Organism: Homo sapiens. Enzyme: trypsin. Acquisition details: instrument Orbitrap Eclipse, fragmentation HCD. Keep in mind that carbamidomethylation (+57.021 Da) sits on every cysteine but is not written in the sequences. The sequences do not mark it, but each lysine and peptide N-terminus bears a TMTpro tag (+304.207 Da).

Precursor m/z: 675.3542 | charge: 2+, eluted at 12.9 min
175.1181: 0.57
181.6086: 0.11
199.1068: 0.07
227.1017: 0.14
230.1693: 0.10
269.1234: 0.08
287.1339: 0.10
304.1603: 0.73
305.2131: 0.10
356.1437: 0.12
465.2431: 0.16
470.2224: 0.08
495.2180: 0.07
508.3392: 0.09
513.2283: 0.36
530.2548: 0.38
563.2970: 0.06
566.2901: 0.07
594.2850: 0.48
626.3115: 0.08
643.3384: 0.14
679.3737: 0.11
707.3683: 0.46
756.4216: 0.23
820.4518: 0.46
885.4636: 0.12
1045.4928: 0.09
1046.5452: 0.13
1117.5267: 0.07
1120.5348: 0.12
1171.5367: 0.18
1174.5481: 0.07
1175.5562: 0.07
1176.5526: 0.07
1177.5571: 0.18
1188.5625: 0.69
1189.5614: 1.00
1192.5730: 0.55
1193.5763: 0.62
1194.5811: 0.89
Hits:
1. CEILPEER: high, 99%
Monoisotopic mass: 1348.6981 Da; Intensity explained: 49%; Protein's organism: Homo sapiens; Order taken from the database: P5-E6
Fragment ions:
304.1603 y2
175.1181 y1
594.2850 b2
707.3683 b3
820.4518 b4
530.2548 y4
513.2283 y4-NH3
756.4216 y6
465.2431 b1
227.1017 int. PE
643.3384 y5
1046.5452 b6
356.1437 int. PEE
885.4636 y7
679.3737 a3
287.1339 y2-NH3
305.2131 intact tag
626.3115 y5-NH3
199.1068 int. PE-CO
566.2901 a2